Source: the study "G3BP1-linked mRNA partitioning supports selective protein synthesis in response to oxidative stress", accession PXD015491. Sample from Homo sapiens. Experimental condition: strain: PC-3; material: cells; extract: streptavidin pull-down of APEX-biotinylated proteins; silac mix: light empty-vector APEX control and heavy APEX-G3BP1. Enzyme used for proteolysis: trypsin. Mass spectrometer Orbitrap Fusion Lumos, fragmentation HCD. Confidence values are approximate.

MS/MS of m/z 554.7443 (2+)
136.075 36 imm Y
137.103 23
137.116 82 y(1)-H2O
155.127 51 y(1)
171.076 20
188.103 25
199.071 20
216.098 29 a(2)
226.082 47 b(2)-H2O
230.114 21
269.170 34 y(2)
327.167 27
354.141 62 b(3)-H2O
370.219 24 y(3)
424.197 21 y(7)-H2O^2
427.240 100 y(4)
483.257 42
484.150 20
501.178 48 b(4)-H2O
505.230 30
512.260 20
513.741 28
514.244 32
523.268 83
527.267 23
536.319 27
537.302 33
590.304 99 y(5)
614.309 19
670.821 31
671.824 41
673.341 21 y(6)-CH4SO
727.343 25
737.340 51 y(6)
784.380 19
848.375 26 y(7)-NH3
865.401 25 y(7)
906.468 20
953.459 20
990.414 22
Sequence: ENQM[Oxidation]YGTNK[Label:13C(6)15N(2)] (0.99)
Monoisotopic mass: 1107.4746 Da; Mass error: -0.5 ppm; Intensity explained: 53%; Cleavages seen: 7 of 8; From protein: Kinesin-like protein KIF23 (KIF23, Q02241); Taxon: Homo sapiens; Measured neutral mass: 1107.474 Da